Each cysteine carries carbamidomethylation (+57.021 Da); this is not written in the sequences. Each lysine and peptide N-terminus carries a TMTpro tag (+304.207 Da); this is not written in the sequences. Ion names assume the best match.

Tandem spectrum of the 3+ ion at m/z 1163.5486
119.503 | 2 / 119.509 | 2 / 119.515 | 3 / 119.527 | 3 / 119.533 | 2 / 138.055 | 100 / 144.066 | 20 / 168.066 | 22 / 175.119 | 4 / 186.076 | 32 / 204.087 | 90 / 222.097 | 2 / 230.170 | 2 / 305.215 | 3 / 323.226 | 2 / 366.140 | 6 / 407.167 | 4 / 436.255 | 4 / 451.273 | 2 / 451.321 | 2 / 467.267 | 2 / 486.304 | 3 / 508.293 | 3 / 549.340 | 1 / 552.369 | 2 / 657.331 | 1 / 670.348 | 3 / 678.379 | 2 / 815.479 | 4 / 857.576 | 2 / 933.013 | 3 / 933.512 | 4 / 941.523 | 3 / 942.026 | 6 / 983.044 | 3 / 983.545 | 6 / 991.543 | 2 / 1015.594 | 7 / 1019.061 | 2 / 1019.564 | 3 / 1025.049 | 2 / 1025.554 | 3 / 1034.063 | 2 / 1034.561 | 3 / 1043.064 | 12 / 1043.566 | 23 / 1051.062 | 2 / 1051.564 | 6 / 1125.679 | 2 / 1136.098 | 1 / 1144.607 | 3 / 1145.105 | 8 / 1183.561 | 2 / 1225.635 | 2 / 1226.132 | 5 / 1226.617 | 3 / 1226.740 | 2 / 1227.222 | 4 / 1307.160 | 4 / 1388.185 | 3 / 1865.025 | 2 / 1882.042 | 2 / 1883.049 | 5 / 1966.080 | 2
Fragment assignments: y1+ (175.12); y4+ (486.30); b1+ (436.26); b2+ (549.34); b3+ (678.38); y7-H2O+ (815.48); y9-H2O+ (1015.59); HexNAc fragment (138.06); HexNAc fragment (144.07); HexNAc-2H2O (168.07); HexNAc-H2O (186.08); HexNAc (204.09); HexHexNAc (366.14); Y0++ (941.52); Y1++ (1043.06); Y2++ (1144.61); Y3++ (1225.64); Y0+ (1882.04); tag ion (305.22); Y0++ M+1 (942.03); Y1++ M+1 (1043.57); Y2++ M+1 (1145.11); Y3++ M+1 (1226.13)
Possible sequences:
1) MIENGSLSFLPTLR, glycosylated (about 1607 Da of glycan, composition uncertain) (confidence 90%)

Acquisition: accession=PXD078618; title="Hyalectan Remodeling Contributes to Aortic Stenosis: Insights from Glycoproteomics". Organism(s): Homo sapiens. Sample details: material: aortic valve leaflet; extract: guanidine HCl extract, glycopeptide enriched (HILIC-Z); multiplexed groups: control valve, noncalcified and calcified regions of diseased valve, pooled reference. Digestion protease: trypsin. Acquisition: HCD on Orbitrap Ascend.